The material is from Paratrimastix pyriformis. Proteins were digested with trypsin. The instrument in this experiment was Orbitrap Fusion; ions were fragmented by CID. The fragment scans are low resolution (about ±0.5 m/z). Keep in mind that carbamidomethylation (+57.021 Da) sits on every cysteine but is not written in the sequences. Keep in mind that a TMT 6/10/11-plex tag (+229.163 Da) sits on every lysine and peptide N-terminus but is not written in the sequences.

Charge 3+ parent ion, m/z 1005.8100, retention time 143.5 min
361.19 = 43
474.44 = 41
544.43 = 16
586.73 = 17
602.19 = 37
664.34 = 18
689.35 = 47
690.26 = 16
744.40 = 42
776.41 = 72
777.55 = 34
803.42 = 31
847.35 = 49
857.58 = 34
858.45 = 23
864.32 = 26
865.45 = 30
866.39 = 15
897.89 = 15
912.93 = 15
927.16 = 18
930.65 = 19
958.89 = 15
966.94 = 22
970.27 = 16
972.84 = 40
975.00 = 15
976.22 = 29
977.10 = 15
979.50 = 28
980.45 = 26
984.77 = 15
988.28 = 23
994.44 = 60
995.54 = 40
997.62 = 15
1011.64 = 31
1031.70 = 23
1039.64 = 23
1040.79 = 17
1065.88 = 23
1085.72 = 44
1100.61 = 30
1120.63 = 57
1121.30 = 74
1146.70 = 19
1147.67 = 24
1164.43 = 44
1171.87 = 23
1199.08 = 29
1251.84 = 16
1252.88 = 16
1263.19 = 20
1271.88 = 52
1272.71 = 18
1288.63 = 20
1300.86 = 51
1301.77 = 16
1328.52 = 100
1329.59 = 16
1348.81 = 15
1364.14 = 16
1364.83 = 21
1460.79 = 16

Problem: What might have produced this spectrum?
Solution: {"SLNTVLDQAECGSCWAFASSGAIADR": "99%"}

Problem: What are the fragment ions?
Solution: 361.19 is y3 | 474.44 is y4 | 544.43 is b3 | 602.19 is y6 | 689.35 is y7 | 690.26 is y7+i | 744.40 is b5 | 776.41 is y8 | 777.55 is y8+i | 847.35 is y9 | 857.58 is b6 | 958.89 is y18(2+) | 966.94 is b15-18(2+) | 976.22 is b15(2+) | 994.44 is y10 | 995.54 is y10+i | 1011.64 is b16(2+) | 1100.61 is b8 | 1120.63 is b18(2+) | 1164.43 is b19(2+) | 1251.84 is y12 | 1271.88 is b22(2+) | 1300.86 is b10 | 1301.77 is b10+i | 1328.52 is b23(2+) | 1460.79 is b11

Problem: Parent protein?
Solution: Cathepsin B2 cysteine protease (PAPYR_7845, A0ABQ8UC18), residues 86 to 111.

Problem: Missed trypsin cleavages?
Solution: No site was missed.

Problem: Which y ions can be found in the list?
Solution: y3, y4, y6, y7, y8, y9, y10, y12 and y18.